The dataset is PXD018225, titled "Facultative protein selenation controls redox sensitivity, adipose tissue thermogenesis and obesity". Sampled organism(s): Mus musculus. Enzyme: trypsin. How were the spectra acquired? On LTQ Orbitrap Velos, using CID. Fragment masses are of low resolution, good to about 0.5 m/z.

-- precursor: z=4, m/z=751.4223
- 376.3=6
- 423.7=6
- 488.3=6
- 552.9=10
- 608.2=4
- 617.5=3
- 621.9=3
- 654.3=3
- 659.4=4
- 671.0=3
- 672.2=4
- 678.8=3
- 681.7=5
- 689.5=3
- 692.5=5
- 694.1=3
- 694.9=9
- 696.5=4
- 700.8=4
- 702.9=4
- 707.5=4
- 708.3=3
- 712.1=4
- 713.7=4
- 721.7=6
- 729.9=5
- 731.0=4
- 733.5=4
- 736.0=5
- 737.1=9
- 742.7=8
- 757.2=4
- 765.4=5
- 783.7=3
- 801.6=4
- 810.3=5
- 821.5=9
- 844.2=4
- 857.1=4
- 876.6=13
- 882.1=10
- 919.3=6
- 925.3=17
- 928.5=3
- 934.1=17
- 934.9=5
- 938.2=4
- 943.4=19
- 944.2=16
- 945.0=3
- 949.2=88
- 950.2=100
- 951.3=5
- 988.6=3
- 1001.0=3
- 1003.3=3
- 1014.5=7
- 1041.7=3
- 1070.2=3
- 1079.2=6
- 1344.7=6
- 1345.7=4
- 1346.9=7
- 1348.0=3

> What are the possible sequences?
[TMT6plex]-ENYEVYK[TMT6plex]QEQEEELK[TMT6plex]K[TMT6plex] [99%]

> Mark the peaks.
950.2 b11²⁺ | 552.9 y5²⁺ | 882.1 y15³⁺ | 821.5 b9²⁺ | 737.1 y8-H2O²⁺ | 1014.5 b12²⁺ | 1344.7 y7-NH3 | 376.3 y1 | 1079.2 b13²⁺ | 765.4 b4 | 1345.7 y7-NH3 isotope | 733.5 y2 | 988.6 y10²⁺

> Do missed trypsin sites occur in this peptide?
Number missed: 2, directly after K7 and K15.

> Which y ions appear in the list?
y1, y2, y5, y10 and y15.

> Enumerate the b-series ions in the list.
b4, b9, b11, b12 and b13.